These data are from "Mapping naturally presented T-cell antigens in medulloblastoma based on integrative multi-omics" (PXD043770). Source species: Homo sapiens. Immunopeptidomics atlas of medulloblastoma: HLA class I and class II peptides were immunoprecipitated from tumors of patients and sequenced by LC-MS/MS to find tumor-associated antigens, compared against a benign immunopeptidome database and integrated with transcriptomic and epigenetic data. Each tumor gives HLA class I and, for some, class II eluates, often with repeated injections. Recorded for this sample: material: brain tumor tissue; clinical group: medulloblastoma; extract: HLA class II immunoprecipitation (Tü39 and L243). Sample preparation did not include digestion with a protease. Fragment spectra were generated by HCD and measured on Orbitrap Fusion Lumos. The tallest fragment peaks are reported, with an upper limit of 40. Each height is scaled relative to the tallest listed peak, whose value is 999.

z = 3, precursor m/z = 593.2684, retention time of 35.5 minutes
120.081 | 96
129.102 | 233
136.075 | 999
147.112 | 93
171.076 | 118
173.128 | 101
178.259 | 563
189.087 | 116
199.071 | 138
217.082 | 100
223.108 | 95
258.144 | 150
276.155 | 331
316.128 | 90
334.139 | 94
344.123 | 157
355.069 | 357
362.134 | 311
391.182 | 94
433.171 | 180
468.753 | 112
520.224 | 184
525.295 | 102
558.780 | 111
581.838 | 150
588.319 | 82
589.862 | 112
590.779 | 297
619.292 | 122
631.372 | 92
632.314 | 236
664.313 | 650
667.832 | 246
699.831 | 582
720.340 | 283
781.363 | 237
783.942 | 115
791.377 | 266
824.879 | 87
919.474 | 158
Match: ESYAFNM(+15.99)KATVEDEK
Confidence in the match: confident, 99%
Modifications: oxidation on M7
Molecular formula: C76H116N18O29S
Calculated monoisotopic mass: 1776.7876 Da
Precursor mass error: -2.4 ppm
Explained intensity: 73%
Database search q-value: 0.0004
From protein: Heat shock cognate 71 kDa protein (HSPA8, P11142)
Protein positions: 543-557
Annotated peaks:
- y1, 147.11
- y2, 276.16
- y3, 391.18
- y4, 520.22
- y5, 619.29
- y6, 720.34
- y7, 791.38
- y8, 919.47
- y10^2, 590.78
- y11^2, 664.31
- y12^2, 699.83
- y13^2, 781.36
- y14^2, 824.88
- b2, 217.08
- y1-H2O, 129.10
- y2-H2O, 258.14
- y10-CH4SO^2, 558.78
- y11-CH4SO^2, 632.31
- y12-CH4SO^2, 667.83
- b2-H2O, 199.07
- b3-H2O, 362.13
- b4-H2O, 433.17
- a2, 189.09
- immonium F, 120.08
- immonium Y, 136.08